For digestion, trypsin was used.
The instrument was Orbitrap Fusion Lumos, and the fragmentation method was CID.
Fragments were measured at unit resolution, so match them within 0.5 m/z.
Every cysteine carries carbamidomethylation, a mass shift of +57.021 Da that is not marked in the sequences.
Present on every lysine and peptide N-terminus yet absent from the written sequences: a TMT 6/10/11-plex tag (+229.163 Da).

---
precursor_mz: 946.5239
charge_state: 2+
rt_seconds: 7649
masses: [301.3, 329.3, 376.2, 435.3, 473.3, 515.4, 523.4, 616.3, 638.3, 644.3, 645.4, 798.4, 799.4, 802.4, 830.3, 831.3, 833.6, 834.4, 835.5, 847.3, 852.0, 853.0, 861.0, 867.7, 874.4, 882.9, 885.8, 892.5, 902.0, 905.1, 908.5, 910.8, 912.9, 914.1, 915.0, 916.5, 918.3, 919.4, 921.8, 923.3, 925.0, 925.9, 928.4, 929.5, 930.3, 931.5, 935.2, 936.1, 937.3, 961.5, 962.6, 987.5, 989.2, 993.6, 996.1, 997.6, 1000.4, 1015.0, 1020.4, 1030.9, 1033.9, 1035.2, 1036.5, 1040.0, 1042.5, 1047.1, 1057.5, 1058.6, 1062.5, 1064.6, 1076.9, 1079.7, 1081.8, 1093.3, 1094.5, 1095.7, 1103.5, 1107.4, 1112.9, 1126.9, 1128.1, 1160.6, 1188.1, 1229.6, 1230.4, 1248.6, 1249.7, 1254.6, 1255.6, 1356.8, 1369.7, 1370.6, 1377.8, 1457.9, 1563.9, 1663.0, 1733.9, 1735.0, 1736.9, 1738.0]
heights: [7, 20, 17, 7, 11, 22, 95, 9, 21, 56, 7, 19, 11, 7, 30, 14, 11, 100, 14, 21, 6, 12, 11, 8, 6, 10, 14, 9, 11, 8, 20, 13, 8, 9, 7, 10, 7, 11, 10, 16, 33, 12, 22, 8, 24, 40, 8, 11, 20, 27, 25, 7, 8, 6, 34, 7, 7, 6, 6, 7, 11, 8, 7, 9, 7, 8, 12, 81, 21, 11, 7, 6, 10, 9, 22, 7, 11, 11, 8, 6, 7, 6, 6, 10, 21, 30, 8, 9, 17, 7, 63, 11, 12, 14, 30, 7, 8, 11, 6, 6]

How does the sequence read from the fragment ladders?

Charge 2+ and m/z 946.5239 put the neutral mass of the precursor at 1891.033 Da.

The y ladder begins at 19.018 (water plus a proton) and is read from the C-terminus:
y1 376.2: +357.2 = K(+229.16)
y2 523.4: +147.2 = F
y3 638.3: +114.9 = D
y5 834.4: +196.1 = a mass that would fit P + V
y7 1062.5: +228.1 = a mass that would fit D + L/I, or E + V, or M + P, or N + N
y8 1248.6: +186.1 = W
y9 1377.8: +129.2 = E
y10 1563.9: +186.1 = W
From the last y ion to the intact peptide (MH+): 328.1 = V with the terminal +229.16

b series, read from the N-terminus, starting from a proton (1.007):
b1 329.3: +328.3 = V with the terminal +229.16
b2 515.4: +186.1 = W
b3 644.3: +128.9 = E
b4 830.3: +186.0 = W
b6 1058.6: +228.3 = a mass that would fit D + L/I, or E + V, or M + P, or N + N
b8 1254.6: +196.0 = a mass that would fit P + V
b9 1369.7: +115.1 = D
Spacing between the final b ion and MH+ minus water: 504.3 = a mass that would fit F + K(+229.16), or K(+229.16) + M(+15.99)

These steps get as far as VWEW[228.3][196.0]DFK, leaving the gaps open.

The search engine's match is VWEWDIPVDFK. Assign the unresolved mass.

228.3 = DI (calculated 228.111)
196.0 = PV (calculated 196.121)
Its calculated mass is 1891.029 Da, and the precursor gives 1891.033.

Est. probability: 99%
Fragment matches:
ion	m/z
y1	376.2
y2	523.4
y3	638.3
y5	834.4
y7	1062.5
y8	1248.6
y9	1377.8
y10	1563.9
b1	329.3
b2	515.4
b3	644.3
b4	830.3
b6	1058.6
b8	1254.6
b9	1369.7
a1	301.3
a3	616.3
a4	802.4
prec-18^2+	937.3
b3 isotope	645.4
b4 isotope	831.3
y5 isotope	835.5
y8 isotope	1249.7
b9 isotope	1370.6